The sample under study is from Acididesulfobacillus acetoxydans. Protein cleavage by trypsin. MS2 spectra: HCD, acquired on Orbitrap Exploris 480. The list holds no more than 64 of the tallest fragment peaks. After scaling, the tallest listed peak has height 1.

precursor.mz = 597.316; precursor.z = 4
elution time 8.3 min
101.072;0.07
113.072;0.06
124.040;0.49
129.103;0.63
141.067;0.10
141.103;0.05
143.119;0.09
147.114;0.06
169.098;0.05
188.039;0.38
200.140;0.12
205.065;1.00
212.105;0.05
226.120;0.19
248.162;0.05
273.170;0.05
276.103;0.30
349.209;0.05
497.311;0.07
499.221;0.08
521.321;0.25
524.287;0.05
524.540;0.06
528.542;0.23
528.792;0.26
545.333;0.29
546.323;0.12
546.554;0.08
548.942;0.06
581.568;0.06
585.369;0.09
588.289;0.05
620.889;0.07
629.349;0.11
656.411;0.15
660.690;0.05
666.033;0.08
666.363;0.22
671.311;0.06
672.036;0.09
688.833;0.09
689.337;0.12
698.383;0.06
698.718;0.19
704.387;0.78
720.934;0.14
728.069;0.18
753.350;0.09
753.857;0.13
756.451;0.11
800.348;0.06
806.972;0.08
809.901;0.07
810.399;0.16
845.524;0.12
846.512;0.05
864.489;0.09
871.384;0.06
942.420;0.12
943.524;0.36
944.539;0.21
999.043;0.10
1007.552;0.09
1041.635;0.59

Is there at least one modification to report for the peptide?
Modified: yes (oxidation on M2).

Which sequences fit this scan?
  GM(+15.99)APQGTDTAEAAKPVTAKPVTTK 0.99

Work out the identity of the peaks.
- 101.072: imm Q
- 129.103: y1-H2O
- 141.067: b2-CH4SO
- 141.103: internal AP-CO
- 147.114: y1
- 169.098: internal AP
- 200.140: internal AK
- 205.065: b2
- 212.105: b3-CH4SO
- 226.120: internal PQ
- 248.162: y2
- 273.170: y5++
- 276.103: b3
- 349.209: y3
- 497.311: internal PVTAK
- 499.221: internal PQGTD
- 521.321: y10++
- 528.542: y21++++
- 528.792: y21++++ iso1
- 545.333: y5
- 585.369: y11++
- 620.889: y12++
- 629.349: y19+++
- 656.411: y13++
- 672.036: y20+++
- 704.387: y21+++
- 720.934: y14++
- 728.069: y22+++
- 756.451: y15++
- 806.972: y16++
- 864.489: y17++
- 943.524: y19++
- 999.043: y20-NH3++
- 1007.552: y20++
- 1041.635: y10